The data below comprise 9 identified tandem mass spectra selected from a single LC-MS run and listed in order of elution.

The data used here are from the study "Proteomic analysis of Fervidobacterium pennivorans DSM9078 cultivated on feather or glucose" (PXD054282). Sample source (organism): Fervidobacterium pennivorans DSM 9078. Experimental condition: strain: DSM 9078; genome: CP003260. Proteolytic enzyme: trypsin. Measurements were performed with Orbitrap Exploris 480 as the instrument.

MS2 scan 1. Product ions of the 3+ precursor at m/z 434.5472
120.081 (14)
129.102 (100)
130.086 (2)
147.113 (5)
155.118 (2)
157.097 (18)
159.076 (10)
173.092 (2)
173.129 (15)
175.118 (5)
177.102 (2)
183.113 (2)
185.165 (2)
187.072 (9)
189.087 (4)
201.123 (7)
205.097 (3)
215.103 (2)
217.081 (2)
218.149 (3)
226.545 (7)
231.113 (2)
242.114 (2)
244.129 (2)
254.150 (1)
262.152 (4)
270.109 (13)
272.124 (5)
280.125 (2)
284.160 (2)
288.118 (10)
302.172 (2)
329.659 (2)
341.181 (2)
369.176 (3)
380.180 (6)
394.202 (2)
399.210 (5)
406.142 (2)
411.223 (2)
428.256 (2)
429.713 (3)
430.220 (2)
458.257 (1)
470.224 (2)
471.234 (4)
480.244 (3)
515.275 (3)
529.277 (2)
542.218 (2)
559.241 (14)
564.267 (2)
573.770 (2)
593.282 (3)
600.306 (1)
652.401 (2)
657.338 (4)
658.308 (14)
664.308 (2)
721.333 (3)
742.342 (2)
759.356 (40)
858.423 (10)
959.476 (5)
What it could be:
1) GVDATVTVC(cam)HSR (secure, 99%)
Explained peaks:
* 175.118 = y1
* 262.152 = y2
* 399.210 = y3
* 559.241 = y4
* 280.125 = y4(2+)
* 658.308 = y5
* 329.659 = y5(2+)
* 759.356 = y6
* 380.180 = y6(2+)
* 858.423 = y7
* 429.713 = y7(2+)
* 959.476 = y8
* 480.244 = y8(2+)
* 157.097 = b2
* 272.124 = b3
* 564.267 = b11(2+)
* 542.218 = y4-NH3
* 471.234 = y8-H2O(2+)
* 129.102 = a2
* 244.129 = a3
* 159.076 = internal DA-CO
* 173.092 = internal AT
* 173.129 = internal TV-CO
* 183.113 = internal TV-H2O
* 187.072 = internal DA
* 201.123 = internal TV
* 215.103 = internal VD
* 270.109 = internal DAT-H2O
* 284.160 = internal TVT-H2O
* 288.118 = internal DAT
* 302.172 = internal TVT

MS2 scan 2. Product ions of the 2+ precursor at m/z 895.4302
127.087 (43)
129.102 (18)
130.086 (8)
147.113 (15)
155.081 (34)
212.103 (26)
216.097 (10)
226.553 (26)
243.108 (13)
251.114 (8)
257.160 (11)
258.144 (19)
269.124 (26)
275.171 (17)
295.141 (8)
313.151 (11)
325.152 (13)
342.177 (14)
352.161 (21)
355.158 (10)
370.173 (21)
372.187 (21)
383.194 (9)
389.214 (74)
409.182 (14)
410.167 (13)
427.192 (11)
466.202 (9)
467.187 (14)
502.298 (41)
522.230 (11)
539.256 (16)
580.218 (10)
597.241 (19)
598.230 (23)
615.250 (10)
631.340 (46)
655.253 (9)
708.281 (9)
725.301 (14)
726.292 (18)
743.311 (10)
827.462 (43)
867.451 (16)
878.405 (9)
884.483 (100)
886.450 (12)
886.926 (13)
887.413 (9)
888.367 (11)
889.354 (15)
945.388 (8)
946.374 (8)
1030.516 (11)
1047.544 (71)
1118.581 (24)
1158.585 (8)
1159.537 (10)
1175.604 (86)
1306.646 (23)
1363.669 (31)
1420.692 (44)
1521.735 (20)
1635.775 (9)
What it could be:
1) GPNTGGMGAYGPVEINQK (secure, 99%)
Explained peaks:
* 147.113 = y1
* 275.171 = y2
* 389.214 = y3
* 502.298 = y4
* 631.340 = y5
* 827.462 = y7
* 884.483 = y8
* 1047.544 = y9
* 1118.581 = y10
* 1175.604 = y11
* 1306.646 = y12
* 1363.669 = y13
* 1420.692 = y14
* 1521.735 = y15
* 1635.775 = y16
* 155.081 = b2
* 269.124 = b3
* 370.173 = b4
* 427.192 = b5
* 615.250 = b7
* 743.311 = b9
* 129.102 = y1-H2O
* 130.086 = y1-NH3
* 257.160 = y2-H2O
* 258.144 = y2-NH3
* 372.187 = y3-NH3
* 867.451 = y8-NH3
* 1030.516 = y9-NH3
* 1158.585 = y11-NH3
* 251.114 = b3-H2O
* 352.161 = b4-H2O
* 409.182 = b5-H2O
* 410.167 = b5-NH3
* 466.202 = b6-H2O
* 467.187 = b6-NH3
* 597.241 = b7-H2O
* 598.230 = b7-NH3
* 655.253 = b8-NH3
* 725.301 = b9-H2O
* 726.292 = b9-NH3
* 888.367 = b10-H2O
* 889.354 = b10-NH3
* 945.388 = b11-H2O
* 946.374 = b11-NH3
* 127.087 = a2
* 342.177 = a4
* 212.103 = internal PN
* 216.097 = internal NT
* 243.108 = internal NQ
* 295.141 = internal PNT-H2O
* 313.151 = internal PNT
* 383.194 = internal GPVE

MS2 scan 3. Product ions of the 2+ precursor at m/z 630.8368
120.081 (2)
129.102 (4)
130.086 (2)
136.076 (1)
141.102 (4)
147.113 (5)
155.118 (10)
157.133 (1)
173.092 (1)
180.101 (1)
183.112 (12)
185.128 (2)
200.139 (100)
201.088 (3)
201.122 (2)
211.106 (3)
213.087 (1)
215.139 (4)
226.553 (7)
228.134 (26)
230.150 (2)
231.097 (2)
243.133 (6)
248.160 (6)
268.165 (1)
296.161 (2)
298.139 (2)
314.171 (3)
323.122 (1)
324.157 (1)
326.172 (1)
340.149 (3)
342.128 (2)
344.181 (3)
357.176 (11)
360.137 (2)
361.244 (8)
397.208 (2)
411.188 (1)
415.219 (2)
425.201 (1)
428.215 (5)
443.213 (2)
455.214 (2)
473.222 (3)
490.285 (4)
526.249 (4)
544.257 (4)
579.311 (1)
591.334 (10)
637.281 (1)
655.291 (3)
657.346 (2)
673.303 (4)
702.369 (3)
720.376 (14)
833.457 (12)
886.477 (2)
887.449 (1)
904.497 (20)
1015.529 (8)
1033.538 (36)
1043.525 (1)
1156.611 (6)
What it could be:
1) NIEAIETELTK (secure, 99%)
Explained peaks:
* 147.113 = y1
* 248.160 = y2
* 361.244 = y3
* 490.285 = y4
* 591.334 = y5
* 720.376 = y6
* 833.457 = y7
* 904.497 = y8
* 1033.538 = y9
* 228.134 = b2
* 357.176 = b3
* 428.215 = b4
* 129.102 = y1-H2O
* 130.086 = y1-NH3
* 230.150 = y2-H2O
* 702.369 = y6-H2O
* 1015.529 = y9-H2O
* 211.106 = b2-NH3
* 340.149 = b3-NH3
* 411.188 = b4-NH3
* 200.139 = a2
* 157.133 = internal AI-CO
* 173.092 = internal EA-CO
* 185.128 = internal AI
* 201.088 = internal EA
* 213.087 = internal ET-H2O
* 215.139 = internal LT
* 231.097 = internal ET
* 243.133 = internal IE
* 296.161 = internal IEA-H2O
* 314.171 = internal IEA
* 326.172 = internal IET-H2O
* 342.128 = internal ETE-H2O
* 344.181 = internal IET
* 360.137 = internal ETE
* 415.219 = internal AIET
* 443.213 = internal EAIE
* 473.222 = internal IETE

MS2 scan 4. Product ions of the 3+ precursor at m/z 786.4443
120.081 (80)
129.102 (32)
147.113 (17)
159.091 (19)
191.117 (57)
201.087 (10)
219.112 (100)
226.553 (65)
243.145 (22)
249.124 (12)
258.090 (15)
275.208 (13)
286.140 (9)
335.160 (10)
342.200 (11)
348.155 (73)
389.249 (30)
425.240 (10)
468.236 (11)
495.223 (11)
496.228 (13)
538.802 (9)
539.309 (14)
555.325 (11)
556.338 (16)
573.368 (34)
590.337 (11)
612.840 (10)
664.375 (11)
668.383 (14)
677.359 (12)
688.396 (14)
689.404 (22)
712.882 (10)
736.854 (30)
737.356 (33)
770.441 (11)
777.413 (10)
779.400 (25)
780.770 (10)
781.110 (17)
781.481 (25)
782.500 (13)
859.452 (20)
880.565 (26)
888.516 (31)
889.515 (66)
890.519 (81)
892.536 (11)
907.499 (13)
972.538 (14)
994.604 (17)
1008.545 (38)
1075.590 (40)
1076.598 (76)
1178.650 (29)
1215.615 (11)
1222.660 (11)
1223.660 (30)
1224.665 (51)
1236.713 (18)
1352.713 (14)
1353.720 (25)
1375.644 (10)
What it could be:
1) LGRIDILVNNAGITKDNLVYR (probable, 90%)
Explained peaks:
* 664.375 = y5
* 779.400 = y6
* 907.499 = y7
* 1008.545 = y8
* 1178.650 = y10
* 555.325 = b5
* 781.481 = b7
* 880.565 = b8
* 994.604 = b9
* 590.337 = b11(2+)
* 1236.713 = b12
* 780.770 = prec-NH3(3+)
* 781.110 = prec-NH3(3+) isotope
Likely co-fragmented peptide: VPC(cam)NEIADELGNLK, charge 2, m/z 786.39; its peaks: y1 147.113, y8 859.452, y9 972.538, y11 1215.615, y12 1375.644

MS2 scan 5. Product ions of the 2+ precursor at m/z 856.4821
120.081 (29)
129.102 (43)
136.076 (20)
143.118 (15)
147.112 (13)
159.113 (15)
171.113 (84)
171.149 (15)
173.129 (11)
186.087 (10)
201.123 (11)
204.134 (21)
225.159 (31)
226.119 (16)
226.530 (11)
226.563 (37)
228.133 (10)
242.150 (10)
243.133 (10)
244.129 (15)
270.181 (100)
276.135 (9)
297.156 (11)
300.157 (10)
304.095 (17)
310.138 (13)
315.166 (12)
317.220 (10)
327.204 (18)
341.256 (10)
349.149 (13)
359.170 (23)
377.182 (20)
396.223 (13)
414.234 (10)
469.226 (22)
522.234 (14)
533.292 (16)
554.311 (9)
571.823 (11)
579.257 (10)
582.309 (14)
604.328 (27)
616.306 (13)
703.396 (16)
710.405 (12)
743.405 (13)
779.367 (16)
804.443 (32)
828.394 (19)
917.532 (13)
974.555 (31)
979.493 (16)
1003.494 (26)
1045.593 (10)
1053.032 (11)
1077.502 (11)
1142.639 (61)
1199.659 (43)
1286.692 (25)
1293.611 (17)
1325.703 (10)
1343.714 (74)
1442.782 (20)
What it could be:
1) VAVVGSGPAGLTVASELGK (secure, 99%)
Explained peaks:
* 147.112 = y1
* 204.134 = y2
* 317.220 = y3
* 533.292 = y5
* 604.328 = y6
* 703.396 = y7
* 804.443 = y8
* 917.532 = y9
* 974.555 = y10
* 1045.593 = y11
* 1142.639 = y12
* 571.823 = y12(2+)
* 1199.659 = y13
* 1286.692 = y14
* 1343.714 = y15
* 1442.782 = y16
* 171.113 = b2
* 270.181 = b3
* 129.102 = y1-H2O
* 1325.703 = y15-H2O
* 143.118 = a2
* 173.129 = internal TV-CO
* 201.123 = internal TV
* 226.119 = internal GPA
* 242.150 = internal AGL
* 243.133 = internal EL
* 244.129 = internal VGS
* 300.157 = internal ELG
* 327.204 = internal AVVG

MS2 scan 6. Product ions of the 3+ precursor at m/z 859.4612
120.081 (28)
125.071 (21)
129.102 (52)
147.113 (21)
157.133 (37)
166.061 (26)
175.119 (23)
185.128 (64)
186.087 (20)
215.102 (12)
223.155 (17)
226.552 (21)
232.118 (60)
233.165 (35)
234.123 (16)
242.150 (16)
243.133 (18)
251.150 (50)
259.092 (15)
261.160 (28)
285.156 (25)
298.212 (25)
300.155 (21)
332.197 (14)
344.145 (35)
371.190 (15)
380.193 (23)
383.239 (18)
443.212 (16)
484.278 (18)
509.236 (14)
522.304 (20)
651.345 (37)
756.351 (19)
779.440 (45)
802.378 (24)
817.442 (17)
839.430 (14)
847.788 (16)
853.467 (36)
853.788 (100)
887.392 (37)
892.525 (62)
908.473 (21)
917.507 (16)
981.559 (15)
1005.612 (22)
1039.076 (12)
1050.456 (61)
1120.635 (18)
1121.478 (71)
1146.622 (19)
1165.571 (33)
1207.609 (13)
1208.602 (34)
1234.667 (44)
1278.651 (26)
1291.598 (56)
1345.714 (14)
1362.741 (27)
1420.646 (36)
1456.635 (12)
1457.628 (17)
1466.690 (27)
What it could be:
1) QGVSQDKLSGTIQNDILKEYIAR (secure, 99%)
Explained peaks:
* 175.119 = y1
* 522.304 = y4
* 651.345 = y5
* 779.440 = y6
* 892.525 = y7
* 1005.612 = y8
* 1120.635 = y9
* 1362.741 = y11
* 817.442 = y14(2+)
* 917.507 = y16(2+)
* 981.559 = y17(2+)
* 1039.076 = y18(2+)
* 1146.622 = y20(2+)
* 186.087 = b2
* 285.156 = b3
* 1345.714 = y11-NH3
* 839.430 = b8-NH3
* 853.788 = prec-NH3(3+)

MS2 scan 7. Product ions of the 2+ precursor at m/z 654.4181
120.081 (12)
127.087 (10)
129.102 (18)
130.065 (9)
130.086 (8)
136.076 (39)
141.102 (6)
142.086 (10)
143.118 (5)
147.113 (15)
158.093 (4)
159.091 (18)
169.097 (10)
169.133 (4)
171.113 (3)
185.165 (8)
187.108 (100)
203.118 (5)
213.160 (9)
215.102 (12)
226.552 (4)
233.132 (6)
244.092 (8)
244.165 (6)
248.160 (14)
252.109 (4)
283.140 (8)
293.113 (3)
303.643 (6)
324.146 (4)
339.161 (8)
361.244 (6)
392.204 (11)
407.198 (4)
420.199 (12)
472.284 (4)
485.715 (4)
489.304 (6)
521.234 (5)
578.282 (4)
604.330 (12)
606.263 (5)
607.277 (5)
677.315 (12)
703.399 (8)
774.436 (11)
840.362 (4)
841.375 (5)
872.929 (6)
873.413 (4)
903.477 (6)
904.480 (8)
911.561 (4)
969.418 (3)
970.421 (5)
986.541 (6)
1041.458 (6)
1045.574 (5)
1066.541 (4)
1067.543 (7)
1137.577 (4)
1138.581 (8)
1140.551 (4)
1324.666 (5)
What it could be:
1) LVLATGSLPVIPK (probable, 90%)
Explained peaks:
* 147.113 = y1
* 244.165 = y2
* 911.561 = y9
* 213.160 = b2
* 129.102 = y1-H2O
* 130.086 = y1-NH3
* 185.165 = a2
Likely co-fragmented peptide: DVPANHWAYEAVDQLTK, charge 3, m/z 652.99; its peaks: b2 215.102, y2 248.160, y3 361.244, y4 489.304, y5 604.330, y6 703.399, y7 774.436, y8 903.477, y9 1066.541, y10 1137.577

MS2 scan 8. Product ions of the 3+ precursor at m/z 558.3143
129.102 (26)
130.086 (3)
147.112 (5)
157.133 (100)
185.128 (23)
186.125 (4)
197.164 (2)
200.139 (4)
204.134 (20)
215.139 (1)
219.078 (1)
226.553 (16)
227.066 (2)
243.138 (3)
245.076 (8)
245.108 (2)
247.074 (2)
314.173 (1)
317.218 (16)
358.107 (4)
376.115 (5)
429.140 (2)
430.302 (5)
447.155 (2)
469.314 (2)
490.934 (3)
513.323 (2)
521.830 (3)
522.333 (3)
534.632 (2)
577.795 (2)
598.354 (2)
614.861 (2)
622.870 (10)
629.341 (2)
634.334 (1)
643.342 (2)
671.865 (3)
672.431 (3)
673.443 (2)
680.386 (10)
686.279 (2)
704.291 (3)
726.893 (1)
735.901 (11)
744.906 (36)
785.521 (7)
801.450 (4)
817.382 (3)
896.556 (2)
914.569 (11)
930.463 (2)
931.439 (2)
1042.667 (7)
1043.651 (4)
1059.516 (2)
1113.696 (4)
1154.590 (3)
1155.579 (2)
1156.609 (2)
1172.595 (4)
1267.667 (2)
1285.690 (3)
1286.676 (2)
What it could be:
1) AIEDMAKELNKILGK (secure, 99%)
Explained peaks:
* 147.112 = y1
* 204.134 = y2
* 317.218 = y3
* 430.302 = y4
* 672.431 = y6
* 785.521 = y7
* 914.569 = y8
* 1042.667 = y9
* 521.830 = y9(2+)
* 1113.696 = y10
* 622.870 = y11(2+)
* 680.386 = y12(2+)
* 744.906 = y13(2+)
* 801.450 = y14(2+)
* 534.632 = y14(3+)
* 185.128 = b2
* 314.173 = b3
* 129.102 = y1-H2O
* 130.086 = y1-NH3
* 186.125 = y2-H2O
* 896.556 = y8-H2O
* 513.323 = y9-NH3(2+)
* 671.865 = y12-NH3(2+)
* 735.901 = y13-H2O(2+)
* 726.893 = b13-NH3(2+)
* 157.133 = a2
* 200.139 = internal AK
* 219.078 = internal DM-CO
* 227.066 = internal ED-H2O
* 245.076 = internal ED
* 247.074 = internal DM
* 358.107 = internal EDM-H2O
* 376.115 = internal EDM
* 447.155 = internal EDMA
* 469.314 = internal LNKI
* 522.333 = y9(2+) isotope

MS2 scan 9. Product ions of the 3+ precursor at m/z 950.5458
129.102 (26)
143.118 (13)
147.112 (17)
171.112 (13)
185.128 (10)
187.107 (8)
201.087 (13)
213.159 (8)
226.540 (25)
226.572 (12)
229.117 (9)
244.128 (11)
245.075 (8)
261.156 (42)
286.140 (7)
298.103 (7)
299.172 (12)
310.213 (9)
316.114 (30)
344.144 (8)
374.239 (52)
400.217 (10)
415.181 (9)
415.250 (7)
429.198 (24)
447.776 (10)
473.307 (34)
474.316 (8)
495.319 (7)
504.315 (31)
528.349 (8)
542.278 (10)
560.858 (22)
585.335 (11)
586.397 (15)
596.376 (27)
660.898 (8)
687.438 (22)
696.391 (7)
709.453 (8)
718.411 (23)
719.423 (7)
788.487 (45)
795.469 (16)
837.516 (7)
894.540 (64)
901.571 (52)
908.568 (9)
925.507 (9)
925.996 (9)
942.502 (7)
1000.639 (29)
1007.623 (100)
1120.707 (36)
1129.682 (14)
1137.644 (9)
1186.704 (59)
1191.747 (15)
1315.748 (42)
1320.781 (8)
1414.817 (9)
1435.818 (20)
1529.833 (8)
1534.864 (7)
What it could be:
1) VAQTGKPLVIIAEDVEGEVLTTLVLNK (secure, 99%)
Explained peaks:
* 147.112 = y1
* 261.156 = y2
* 374.239 = y3
* 473.307 = y4
* 586.397 = y5
* 687.438 = y6
* 788.487 = y7
* 901.571 = y8
* 1000.639 = y9
* 1129.682 = y10
* 1186.704 = y11
* 1315.748 = y12
* 1414.817 = y13
* 1529.833 = y14
* 171.112 = b2
* 299.172 = b3
* 400.217 = b4
* 585.335 = b6
* 795.469 = b8
* 894.540 = b9
* 447.776 = b9(2+)
* 1007.623 = b10
* 504.315 = b10(2+)
* 1120.707 = b11
* 560.858 = b11(2+)
* 1191.747 = b12
* 596.376 = b12(2+)
* 1320.781 = b13
* 660.898 = b13(2+)
* 1435.818 = b14
* 718.411 = b14(2+)
* 925.507 = b18(2+)
* 129.102 = y1-H2O
* 244.128 = y2-NH3
* 143.118 = a2
* 185.128 = internal IA
* 201.087 = internal AE
* 213.159 = internal LV
* 229.117 = internal VE
* 245.075 = internal ED
* 286.140 = internal VEG
* 298.103 = internal AED-H2O
* 310.213 = internal PLV
* 316.114 = internal AED
* 344.144 = internal EDV
* 415.181 = internal AEDV
* 429.198 = internal IAED